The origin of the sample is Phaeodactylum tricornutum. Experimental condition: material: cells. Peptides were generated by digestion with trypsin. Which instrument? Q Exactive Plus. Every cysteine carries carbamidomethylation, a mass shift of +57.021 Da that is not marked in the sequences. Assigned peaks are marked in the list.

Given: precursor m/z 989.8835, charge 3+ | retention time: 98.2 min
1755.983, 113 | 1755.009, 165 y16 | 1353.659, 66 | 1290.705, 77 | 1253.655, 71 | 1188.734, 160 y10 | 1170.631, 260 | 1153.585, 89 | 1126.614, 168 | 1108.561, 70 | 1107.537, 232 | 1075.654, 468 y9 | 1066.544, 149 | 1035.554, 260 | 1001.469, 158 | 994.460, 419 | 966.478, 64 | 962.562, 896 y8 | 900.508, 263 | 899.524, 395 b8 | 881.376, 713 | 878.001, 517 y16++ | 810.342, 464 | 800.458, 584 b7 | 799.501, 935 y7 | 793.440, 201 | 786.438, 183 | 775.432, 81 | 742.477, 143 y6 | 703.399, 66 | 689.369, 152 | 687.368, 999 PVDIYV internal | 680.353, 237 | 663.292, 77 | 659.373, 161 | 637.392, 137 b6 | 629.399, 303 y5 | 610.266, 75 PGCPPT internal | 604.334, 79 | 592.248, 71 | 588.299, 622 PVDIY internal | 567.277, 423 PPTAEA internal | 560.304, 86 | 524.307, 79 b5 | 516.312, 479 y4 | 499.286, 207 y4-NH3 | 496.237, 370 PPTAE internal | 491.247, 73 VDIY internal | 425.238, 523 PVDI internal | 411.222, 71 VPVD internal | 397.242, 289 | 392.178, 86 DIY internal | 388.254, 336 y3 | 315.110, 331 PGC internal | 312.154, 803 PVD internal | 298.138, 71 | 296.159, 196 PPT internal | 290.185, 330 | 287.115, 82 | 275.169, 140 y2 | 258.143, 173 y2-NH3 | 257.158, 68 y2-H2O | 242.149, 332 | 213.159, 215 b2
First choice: IVPVDIYVPGCPPTAEALLYGLIQLQK, probability 99%
PTMs: only the fixed ones
Calculated mass: 2966.6191 Da
Error: +3.2 ppm
Intensity explained: 64%
Protein: NADH:ubiquinone oxidoreductase-like 20kDa subunit domain-containing protein (PTTT1_LOCUS39889, A0A8J9X5B7)
Observed mass: 2966.629 Da